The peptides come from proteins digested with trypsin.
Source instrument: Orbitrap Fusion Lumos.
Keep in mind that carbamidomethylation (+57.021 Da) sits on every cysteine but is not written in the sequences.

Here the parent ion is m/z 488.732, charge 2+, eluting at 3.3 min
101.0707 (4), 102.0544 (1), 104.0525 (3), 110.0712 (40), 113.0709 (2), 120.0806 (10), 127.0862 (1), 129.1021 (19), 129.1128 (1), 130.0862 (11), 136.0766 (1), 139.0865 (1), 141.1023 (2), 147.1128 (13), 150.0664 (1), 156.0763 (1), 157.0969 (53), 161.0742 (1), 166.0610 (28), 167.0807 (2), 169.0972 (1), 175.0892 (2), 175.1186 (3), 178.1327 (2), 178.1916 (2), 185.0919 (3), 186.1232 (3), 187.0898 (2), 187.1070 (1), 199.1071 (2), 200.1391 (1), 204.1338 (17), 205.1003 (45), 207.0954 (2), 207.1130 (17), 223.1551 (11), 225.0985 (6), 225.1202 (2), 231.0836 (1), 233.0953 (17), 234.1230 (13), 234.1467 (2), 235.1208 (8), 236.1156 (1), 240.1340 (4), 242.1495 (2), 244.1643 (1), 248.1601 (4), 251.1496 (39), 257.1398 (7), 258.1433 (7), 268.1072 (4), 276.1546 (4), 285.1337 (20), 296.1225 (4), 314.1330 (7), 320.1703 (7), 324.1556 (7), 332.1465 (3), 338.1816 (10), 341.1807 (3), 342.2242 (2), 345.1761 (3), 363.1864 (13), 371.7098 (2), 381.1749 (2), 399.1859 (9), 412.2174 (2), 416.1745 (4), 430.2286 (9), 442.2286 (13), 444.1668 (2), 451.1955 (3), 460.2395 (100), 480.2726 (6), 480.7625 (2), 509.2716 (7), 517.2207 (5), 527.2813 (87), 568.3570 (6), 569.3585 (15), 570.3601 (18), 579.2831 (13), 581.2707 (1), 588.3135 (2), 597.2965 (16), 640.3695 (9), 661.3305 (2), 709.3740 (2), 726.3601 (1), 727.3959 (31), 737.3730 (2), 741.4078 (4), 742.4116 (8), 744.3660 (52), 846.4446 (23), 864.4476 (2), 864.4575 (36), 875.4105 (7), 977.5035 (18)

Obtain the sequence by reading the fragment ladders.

The 2+ precursor at m/z 488.732 corresponds to a neutral mass of 975.449 Da.

In the y series, reading runs from the C-terminus and begins at water plus a proton (19.018):
y1 147.1128: +128.0950 = K
y2 276.1546: +129.0418 = E
y3 363.1864: +87.0318 = S
y4 460.2395: +97.0531 = P
y5 597.2965: +137.0570 = H
y6 744.3660: +147.0695 = F
y7 875.4105: +131.0445 = M
Subtract the last y ion from the whole peptide (MH+): 101.05 = T

b fragments, read from the N-terminus, starting with one proton (1.007):
b2 233.0953: +232.0880 = a mass that would fit M + T
b4 517.2207: +284.1254 = a mass that would fit F + H

matched_peptide = TMFHPSEK; calculated_mass = 975.448 Da.

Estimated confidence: confident
Assigned peaks: 460.2395 y4; 744.3660 y6; 205.1003 a2; 110.0712 Imm-H; 129.1021 y1-H2O; 233.0953 b2; 597.2965 y5; 147.1128 y1; 363.1864 y3; 579.2831 y5-H2O; 442.2286 y4-H2O; 130.0862 y1-NH3; 120.0806 Imm-F; 875.4105 y7; 314.1330 internal-PSE; 258.1433 y2-H2O; 517.2207 b4; 276.1546 y2; 416.1745 internal-MFH; 296.1225 internal-PSE-H2O; 104.0525 Imm-M; 451.1955 internal-HPSE; 345.1761 y3-H2O; 102.0544 Imm-E; 726.3601 y6-H2O